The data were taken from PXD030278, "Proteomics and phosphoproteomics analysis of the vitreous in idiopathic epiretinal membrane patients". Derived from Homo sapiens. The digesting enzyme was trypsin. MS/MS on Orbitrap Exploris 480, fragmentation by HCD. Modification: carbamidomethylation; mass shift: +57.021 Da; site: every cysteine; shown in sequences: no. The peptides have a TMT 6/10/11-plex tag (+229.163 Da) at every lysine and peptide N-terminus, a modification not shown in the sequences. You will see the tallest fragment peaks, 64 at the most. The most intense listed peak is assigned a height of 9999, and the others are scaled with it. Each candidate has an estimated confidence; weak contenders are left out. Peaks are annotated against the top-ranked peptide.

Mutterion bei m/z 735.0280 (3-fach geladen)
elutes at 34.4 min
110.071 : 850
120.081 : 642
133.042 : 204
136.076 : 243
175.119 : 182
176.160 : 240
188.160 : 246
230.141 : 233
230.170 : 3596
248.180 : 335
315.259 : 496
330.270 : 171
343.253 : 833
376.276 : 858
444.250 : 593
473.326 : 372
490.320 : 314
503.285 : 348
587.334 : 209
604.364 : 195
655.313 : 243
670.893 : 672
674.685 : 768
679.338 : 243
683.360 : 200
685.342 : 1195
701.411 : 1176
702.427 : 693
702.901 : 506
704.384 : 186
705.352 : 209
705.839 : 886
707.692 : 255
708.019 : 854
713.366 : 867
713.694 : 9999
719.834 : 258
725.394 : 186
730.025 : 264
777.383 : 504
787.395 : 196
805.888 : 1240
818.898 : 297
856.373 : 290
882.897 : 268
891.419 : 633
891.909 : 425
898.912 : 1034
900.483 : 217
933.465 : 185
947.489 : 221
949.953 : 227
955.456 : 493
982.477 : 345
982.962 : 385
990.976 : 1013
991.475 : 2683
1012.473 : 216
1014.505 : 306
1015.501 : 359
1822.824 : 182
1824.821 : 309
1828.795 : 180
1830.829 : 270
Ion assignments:
* 376.276 = y(1)
* 490.320 = y(2)
* 604.364 = y(3)
* 701.411 = y(4)
* 1012.473 = y(6)
* 705.352 = y(10) 2+
* 777.383 = y(12) 2+
* 343.253 = b(1)
* 503.285 = b(2)
* 587.334 = y(3)-NH3
* 787.395 = b(6)-CH4SO
* 900.483 = b(7)-CH4SO
* 315.259 = a(1)
* 713.694 = p-CH4SO 3+
* 133.042 = immonium C(cam)
* 230.170 = whole tag
Suggested sequence: LCM[Oxidation]GSGLNLCEPNNK + a sodium ion in place of a proton (+21.982 Da) (site open)
Certainty: 0.40
Alternatives: another sequence or form 0.60
Precursor neutral mass: 2202.062 Da